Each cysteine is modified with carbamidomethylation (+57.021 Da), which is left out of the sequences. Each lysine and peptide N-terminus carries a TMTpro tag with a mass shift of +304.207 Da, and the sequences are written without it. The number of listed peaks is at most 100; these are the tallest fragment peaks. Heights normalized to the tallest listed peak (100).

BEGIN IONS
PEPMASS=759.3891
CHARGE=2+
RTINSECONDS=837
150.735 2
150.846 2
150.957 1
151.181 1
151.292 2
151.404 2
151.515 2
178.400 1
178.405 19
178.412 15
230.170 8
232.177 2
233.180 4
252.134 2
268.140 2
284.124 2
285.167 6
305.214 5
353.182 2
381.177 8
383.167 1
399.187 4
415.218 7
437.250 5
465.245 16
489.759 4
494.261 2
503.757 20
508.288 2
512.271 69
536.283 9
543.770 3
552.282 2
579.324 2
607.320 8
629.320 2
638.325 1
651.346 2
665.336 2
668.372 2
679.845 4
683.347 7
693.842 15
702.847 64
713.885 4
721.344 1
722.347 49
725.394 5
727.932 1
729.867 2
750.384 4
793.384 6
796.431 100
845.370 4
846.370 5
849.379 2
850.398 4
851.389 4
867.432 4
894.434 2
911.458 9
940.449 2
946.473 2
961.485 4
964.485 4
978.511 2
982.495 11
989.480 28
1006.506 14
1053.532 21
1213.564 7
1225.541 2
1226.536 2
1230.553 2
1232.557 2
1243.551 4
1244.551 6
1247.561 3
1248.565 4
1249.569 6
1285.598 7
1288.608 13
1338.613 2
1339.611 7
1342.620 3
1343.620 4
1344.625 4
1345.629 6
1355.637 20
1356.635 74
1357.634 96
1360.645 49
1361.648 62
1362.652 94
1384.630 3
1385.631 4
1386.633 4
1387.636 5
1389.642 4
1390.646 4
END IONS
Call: CAADAGRPPGEL
Match confidence: 99%
Precursor mass error: +0.5 ppm
Share of listed intensity explained: 39%
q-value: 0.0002
Source protein: Inactive C-alpha-formylglycine-generating enzyme 2 (SUMF2, Q8NBJ7)
Location: 290-301
Taxon: Homo sapiens
Measured neutral mass: 1516.764 Da
Order not fixed by the main ion series: P9-G10
Labelled peaks: {"252.134": "int PPG", "284.124": "int PGE", "285.167": "int AGR", "305.214": "intact tag", "381.177": "int PPGE", "415.218": "y4", "437.250": "a1", "465.245": "b1", "494.261": "y5-H2O", "503.757": "b7++", "508.288": "a2", "512.271": "y5", "536.283": "b2", "543.770": "b8-NH3++", "552.282": "b8++", "579.324": "a3", "607.320": "b3", "629.320": "b10++", "651.346": "y6-NH3", "668.372": "y6", "693.842": "b11++", "722.347": "b4", "725.394": "y7", "750.384": "precursor-H2O++", "793.384": "b5", "796.431": "y8", "850.398": "b6", "894.434": "y9-NH3", "911.458": "y9", "964.485": "y10-H2O", "978.511": "a7", "982.495": "y10", "989.480": "b7-NH3", "1006.506": "b7", "1053.532": "y11"}

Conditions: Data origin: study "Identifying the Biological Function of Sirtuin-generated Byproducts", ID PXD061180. Species: Homo sapiens. The sample: strain: HCT116; material: cell lysate; extract: soluble fraction after 48-58 °C heat gradient; multiplexed treatments: water control, O-acetyl-ADP-ribose, ADP-ribose, nicotinamide, NAD, AMP (1 mM each). enzyme=trypsin. MS instrument: Orbitrap Fusion Lumos | fragmentation: HCD.